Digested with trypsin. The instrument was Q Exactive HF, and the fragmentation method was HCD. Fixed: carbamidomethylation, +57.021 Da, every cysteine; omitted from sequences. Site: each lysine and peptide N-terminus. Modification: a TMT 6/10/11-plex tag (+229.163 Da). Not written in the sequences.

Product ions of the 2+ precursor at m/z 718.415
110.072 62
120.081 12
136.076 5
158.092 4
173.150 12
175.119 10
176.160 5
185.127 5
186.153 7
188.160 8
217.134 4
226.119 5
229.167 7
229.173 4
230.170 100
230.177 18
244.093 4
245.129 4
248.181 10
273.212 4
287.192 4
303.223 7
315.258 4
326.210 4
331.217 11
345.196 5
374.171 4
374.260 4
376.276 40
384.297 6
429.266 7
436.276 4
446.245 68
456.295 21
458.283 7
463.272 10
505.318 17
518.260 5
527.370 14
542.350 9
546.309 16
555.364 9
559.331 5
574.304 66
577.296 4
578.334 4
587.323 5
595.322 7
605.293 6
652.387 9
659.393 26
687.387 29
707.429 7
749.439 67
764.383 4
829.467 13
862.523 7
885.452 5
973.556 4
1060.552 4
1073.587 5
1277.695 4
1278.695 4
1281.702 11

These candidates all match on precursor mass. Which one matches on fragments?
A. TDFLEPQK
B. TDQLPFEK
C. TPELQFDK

Best fit: B

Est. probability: 99%
Fragment ions: 230.170 is cleaved tag, 446.245 is b2, 749.439 is y4, 574.304 is b3, 376.276 is y1, 687.387 is b4, 659.393 is a4, 505.318 is y2, 546.309 is a3, 120.081 is F immonium, 331.217 is b1, 652.387 is y3, 303.223 is a1, 862.523 is y5, 245.129 is internal PF, 217.134 is internal PF-28, 374.171 is internal PFE, 244.093 is internal DQ, 1060.552 is b7, 973.556 is y6-17